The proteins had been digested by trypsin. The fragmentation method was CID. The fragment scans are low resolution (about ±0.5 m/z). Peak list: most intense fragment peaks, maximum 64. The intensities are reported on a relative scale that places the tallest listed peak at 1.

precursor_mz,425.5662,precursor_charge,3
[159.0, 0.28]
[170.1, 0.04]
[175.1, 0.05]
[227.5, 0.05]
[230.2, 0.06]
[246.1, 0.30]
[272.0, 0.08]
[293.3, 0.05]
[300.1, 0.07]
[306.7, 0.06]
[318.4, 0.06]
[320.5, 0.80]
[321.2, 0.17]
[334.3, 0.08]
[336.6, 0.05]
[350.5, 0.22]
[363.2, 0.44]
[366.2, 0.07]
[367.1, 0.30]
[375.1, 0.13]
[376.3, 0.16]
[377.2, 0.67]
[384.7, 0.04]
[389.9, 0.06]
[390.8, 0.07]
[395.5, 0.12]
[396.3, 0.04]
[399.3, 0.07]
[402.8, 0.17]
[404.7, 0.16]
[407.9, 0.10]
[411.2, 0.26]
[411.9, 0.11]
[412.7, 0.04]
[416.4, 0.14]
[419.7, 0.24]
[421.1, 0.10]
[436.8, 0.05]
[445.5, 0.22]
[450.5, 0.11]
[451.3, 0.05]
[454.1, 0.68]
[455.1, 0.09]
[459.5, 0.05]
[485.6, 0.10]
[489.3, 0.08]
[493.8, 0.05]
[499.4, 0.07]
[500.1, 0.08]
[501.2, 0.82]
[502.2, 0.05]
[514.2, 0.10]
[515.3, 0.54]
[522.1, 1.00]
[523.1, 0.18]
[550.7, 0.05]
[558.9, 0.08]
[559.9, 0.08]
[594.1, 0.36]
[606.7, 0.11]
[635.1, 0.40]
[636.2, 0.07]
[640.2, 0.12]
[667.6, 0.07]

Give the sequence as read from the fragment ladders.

The uncharged mass of the precursor at m/z 425.5662 (3+) is 1273.677 Da.

y-ion ladder, read starting at the C-terminus, from H2O plus a proton (19.018):
y1 175.1: +156.1 = R
y2 246.1: +71.0 = A
y3 375.1: +129.0 = E
y4 522.1: +147.0 = F
y5 635.1: +113.0 = L/I
MH+ minus the last y ion: 639.6 = unidentified residues

b series, read from the N-terminus, beginning at a proton (1.007):
b2 454.1: +453.1 = a gap that could be H + S, after taking off the terminal +229.16
b3 640.2: +186.1 = W

The steps fix {453.1}WLFEAR, where a mass stands for residues that they leave open. Mass does not tell L from I, so L stands for either.

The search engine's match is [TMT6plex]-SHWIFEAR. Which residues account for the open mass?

The gap of 453.1 is [TMT6plex]-SH, calculated 453.254.
The peptide's calculated mass is 1273.677 Da.

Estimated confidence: 99%
Assignments: 175.1: y1 +R, 246.1: y2 +A, 375.1: y3 +E, 522.1: y4 +F, 635.1: y5 +I, 411.2: y6++ +W, 454.1: b2 +[TMT6plex]-SH, 640.2: b3 +W, 377.2: b4++ +I, 450.5: b5++ +F, 515.3: b6++ +E, 550.7: b7++ +A, 320.5: b3++ or y7+++, 419.7: precursor-H2O+++, 159.0: Imm-W, 455.1: b2 iso1, 523.1: y4 iso1, 636.2: y5 iso1